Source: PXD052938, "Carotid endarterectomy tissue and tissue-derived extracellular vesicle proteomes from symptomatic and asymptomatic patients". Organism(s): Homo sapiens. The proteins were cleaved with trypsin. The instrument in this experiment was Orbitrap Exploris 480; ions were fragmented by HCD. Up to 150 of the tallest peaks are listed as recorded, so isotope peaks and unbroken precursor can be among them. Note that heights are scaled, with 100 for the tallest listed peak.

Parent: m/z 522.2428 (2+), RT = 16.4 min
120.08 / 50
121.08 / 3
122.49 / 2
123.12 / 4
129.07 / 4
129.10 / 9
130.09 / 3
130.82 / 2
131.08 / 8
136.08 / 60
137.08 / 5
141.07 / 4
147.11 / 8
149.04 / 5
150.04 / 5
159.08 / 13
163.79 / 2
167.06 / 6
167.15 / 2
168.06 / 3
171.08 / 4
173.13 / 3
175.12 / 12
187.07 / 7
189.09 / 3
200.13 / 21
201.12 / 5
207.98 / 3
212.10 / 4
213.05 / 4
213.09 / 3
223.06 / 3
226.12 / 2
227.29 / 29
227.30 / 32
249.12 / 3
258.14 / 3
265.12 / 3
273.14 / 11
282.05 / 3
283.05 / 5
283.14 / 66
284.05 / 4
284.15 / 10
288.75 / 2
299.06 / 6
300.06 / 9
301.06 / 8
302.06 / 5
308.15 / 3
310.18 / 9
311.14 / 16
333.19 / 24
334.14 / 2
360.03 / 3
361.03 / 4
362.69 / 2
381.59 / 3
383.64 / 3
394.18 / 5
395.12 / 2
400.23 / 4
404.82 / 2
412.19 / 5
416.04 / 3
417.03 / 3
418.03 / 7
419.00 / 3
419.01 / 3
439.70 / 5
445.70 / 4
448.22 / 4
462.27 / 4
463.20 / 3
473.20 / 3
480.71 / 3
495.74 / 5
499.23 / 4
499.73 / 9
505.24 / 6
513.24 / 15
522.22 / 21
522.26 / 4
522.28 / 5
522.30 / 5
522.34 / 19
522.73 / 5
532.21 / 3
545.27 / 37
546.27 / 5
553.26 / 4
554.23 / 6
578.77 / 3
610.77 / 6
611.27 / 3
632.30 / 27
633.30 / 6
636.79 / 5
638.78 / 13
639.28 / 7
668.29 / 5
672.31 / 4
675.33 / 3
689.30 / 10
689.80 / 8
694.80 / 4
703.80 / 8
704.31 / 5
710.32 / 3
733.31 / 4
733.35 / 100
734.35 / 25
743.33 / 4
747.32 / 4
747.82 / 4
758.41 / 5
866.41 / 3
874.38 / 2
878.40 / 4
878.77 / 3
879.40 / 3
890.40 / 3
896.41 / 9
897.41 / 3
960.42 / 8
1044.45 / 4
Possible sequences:
  FYTSPDGTR (confidence 0.99)
Chemical formula: C46H66N12O16; Calculated monoisotopic mass: 1042.4720 Da; Precursor mass error: -0.9 ppm; Matched intensity: 51%; Backbone bonds with an ion: 7 of 8; Taxon: Homo sapiens; Cleavage: one end was not made by the enzyme; Order not shown by the fragments: G7-T8
Interpreted peaks: imm. F 120.08 | imm. F 13C 121.08 | internal-GT-CO 131.08 | imm. Y 136.08 | imm. Y 13C 137.08 | internal-GT-H2O 141.07 | internal-GT 159.08 | internal-TS-H2O 171.08 | y1 175.12 | internal-TS 189.09 | internal-PD 213.09 | internal-YT 265.12 | y5++ 273.14 | a2 283.14 | a2 13C 284.15 | b2 311.14 | y3 333.19 | b3-H2O 394.18 | b3 412.19 | y8-H2O++ 439.70 | y4 448.22 | p-H2O++ 513.24 | y5 545.27 | y5 13C 546.27 | y6 632.30 | y6 13C 633.30 | y7 733.35 | y7 13C 734.35 | y8-H2O 878.40 | y8-H2O 13C 879.40 | y8 896.41 | y8 13C 897.41